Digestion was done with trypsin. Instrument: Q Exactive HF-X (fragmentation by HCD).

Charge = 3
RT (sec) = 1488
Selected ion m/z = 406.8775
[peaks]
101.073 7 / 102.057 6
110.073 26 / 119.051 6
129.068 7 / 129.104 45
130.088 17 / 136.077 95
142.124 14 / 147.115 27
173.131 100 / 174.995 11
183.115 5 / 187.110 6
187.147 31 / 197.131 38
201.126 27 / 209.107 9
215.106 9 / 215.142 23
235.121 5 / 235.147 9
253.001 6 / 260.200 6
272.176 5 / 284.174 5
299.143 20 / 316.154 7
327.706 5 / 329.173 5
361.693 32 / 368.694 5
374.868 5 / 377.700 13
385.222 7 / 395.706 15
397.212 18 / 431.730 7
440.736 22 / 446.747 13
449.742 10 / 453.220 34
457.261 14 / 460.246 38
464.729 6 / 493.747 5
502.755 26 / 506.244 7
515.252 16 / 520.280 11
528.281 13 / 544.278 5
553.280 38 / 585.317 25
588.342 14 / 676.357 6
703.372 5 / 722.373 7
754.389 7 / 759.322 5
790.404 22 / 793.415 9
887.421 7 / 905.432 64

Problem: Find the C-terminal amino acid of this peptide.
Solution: R, that is, arginine.

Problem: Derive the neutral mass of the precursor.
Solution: Neutral mass = 3 × (m/z − 1.00728) = 1217.611 Da.

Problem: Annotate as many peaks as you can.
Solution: y2+ (272.176); y4+ (457.261); y5+ (585.317); y6+ (722.373); y6++ (361.693); y7+ (793.415); y7++ (397.212); y8++ (446.747); y9++ (528.281); a2+ (299.143); immonium Q (101.073); immonium H (110.073); immonium Y (136.077)

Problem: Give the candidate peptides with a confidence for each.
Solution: YYVAHQANPR
Assignment confidence: 99%
Other candidates: -
Another precursor seems to contribute: ITVDSDKPSEK/3 at m/z 406.88, with y1+ (147.115); b2+ (215.142); y4+ (460.246); y5+ (588.342); y6+ (703.372); y7+ (790.404); y8+ (905.432)